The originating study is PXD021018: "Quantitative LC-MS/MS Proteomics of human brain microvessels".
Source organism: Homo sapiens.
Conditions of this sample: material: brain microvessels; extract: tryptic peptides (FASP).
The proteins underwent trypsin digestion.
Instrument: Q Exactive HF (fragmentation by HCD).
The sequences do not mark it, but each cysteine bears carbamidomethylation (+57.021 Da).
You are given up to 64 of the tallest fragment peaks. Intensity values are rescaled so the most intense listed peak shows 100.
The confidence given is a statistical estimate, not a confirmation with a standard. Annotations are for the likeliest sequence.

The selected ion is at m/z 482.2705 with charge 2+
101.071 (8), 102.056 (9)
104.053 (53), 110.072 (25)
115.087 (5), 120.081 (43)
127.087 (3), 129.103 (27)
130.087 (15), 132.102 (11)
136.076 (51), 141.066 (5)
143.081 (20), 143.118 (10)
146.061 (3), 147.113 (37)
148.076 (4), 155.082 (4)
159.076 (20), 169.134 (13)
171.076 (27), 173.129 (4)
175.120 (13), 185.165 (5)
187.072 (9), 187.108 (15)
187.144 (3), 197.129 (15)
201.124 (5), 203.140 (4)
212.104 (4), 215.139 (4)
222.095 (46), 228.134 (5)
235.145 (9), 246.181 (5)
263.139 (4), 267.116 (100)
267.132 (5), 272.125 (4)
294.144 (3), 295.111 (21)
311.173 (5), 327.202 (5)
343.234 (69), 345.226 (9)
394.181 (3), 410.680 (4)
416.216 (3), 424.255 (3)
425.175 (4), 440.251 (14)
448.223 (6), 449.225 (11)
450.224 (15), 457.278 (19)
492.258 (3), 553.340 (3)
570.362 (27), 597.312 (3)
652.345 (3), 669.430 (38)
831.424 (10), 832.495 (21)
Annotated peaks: 104.05 = imm. M; 129.10 = y1-H2O; 130.09 = y1-NH3; 136.08 = imm. Y; 147.11 = y1; 169.13 = int(PV-CO); 197.13 = int(PV); 212.10 = int(NP); 228.13 = int(LN); 235.15 = int(YV-CO); 246.18 = y2; 263.14 = int(YV); 267.12 = a2; 295.11 = b2; 311.17 = int(NPV); 327.20 = int(VLN); 343.23 = y3; 394.18 = b3; 424.26 = int(VLNP); 440.25 = y4-NH3; 457.28 = y4; 553.34 = y5-NH3; 570.36 = y5; 669.43 = y6; 832.50 = y7
Leading candidate: MYVLNPVK [secure, 99%]
Modified residues: none
Molecular formula: C45H74N10O11S
Explained intensity: 59%
Bond coverage: 7 of 7
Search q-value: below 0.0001